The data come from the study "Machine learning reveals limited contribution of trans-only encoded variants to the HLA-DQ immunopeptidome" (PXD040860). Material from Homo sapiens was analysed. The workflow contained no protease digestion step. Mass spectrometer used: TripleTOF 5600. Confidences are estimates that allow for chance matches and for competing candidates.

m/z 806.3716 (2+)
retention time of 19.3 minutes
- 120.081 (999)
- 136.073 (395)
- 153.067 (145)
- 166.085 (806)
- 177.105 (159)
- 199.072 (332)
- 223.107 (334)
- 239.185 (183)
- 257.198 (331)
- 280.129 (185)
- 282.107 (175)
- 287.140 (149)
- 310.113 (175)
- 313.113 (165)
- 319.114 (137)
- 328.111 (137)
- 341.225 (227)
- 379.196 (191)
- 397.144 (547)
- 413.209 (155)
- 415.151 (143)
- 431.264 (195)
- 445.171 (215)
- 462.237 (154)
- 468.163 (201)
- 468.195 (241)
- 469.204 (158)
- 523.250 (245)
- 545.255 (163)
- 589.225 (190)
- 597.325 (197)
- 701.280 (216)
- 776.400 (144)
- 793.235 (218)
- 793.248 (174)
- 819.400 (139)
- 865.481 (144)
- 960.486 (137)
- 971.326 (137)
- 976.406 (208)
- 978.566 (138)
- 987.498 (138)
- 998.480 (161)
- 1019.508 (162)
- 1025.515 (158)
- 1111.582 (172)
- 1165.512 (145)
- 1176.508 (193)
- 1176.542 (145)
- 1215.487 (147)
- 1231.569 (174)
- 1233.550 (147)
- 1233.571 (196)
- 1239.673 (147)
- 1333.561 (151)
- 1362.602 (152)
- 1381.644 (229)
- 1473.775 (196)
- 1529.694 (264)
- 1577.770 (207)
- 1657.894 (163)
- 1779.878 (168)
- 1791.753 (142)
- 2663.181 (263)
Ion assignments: y1 166.09, y2 223.11, y3 280.13, y4 379.20, y6 523.25, y10 998.48, b2 199.07, b3 328.11, b4 415.15, b7 701.28, b9 976.41, b10^2 545.26, b11 1176.51, b12 1233.55, F immonium 120.08
Matches:
1. [-17.0265]-QSESAQSKM[+15.9949]LSGVGGF, very strong
Modifications: cyclisation to pyroglutamate on the N-terminus and oxidation on M9
Formula: C67H106N18O26S
Precursor mass error: +2.5 ppm
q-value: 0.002
Protein match: HLA class II histocompatibility antigen, DR beta 5 chain (HLA-DRB5, Q30154)
Protein's organism: Homo sapiens
Observed mass: 1610.729 Da
Order not shown by the fragments: Q1-S2, A5-Q6, K8-M9